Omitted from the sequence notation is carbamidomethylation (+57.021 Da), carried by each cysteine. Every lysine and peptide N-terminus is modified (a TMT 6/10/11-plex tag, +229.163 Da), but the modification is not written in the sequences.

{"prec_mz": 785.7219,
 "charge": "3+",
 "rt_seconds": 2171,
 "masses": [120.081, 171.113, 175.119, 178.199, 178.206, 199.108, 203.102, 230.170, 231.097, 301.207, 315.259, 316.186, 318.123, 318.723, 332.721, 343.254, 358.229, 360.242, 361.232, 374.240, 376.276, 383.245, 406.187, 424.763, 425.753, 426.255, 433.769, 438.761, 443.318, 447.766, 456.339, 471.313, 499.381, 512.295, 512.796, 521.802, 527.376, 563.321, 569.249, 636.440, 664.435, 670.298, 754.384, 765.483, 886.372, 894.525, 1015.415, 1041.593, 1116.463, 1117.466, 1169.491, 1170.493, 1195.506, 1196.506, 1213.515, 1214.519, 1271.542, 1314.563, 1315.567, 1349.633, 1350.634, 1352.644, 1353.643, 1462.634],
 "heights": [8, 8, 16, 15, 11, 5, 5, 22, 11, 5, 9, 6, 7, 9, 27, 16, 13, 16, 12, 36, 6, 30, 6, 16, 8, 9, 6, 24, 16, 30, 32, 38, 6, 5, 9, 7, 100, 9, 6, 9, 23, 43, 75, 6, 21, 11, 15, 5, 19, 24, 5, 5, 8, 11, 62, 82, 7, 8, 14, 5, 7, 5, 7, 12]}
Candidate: ILAHTEFTPTETDTYACR
Posterior probability: 99%
Modified residues: only the fixed ones | Error: +1.0 ppm | Bond coverage: 15 of 17 | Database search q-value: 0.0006 | Observed mass: 2354.144 Da | Termini: one end was not made by the enzyme | Order not shown by the fragments: T12-D13, A16-C17
Annotated peaks:
120.081	Imm-F
171.113	int(TP-CO)
175.119	y1
199.108	int(TP)
203.102	int(TE-CO)
230.170	whole tag
231.097	int(TE)
315.259	a1
318.123	y2-NH3
332.721	b4++
343.254	b1
374.240	b5-H2O++
383.245	b5++
406.187	y3
438.761	b6-H2O++
447.766	b6++
456.339	b2
499.381	a3
512.295	b7-H2O++
527.376	b3
569.249	y4
636.440	a4
664.435	b4
670.298	y5
765.483	b5
886.372	y7
894.525	b6
1015.415	y8
1041.593	b7
1116.463	y9
1117.466	y9 isotope
1195.506	y10-H2O
1196.506	y10-H2O isotope
1213.515	y10
1214.519	y10 isotope
1314.563	y11

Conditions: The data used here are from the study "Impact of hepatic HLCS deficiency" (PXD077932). Sample organism: Mus musculus. Conditions of this sample: run type: fraction series; material: liver; genotype: Hlcs floxed; time: 24 h fasted; tmt mix: eGFP-injected control and iCre-injected Hlcs liver knockout; fraction: 1. Digested with trypsin. The instrument in this experiment was Orbitrap Fusion Lumos; ions were fragmented by HCD.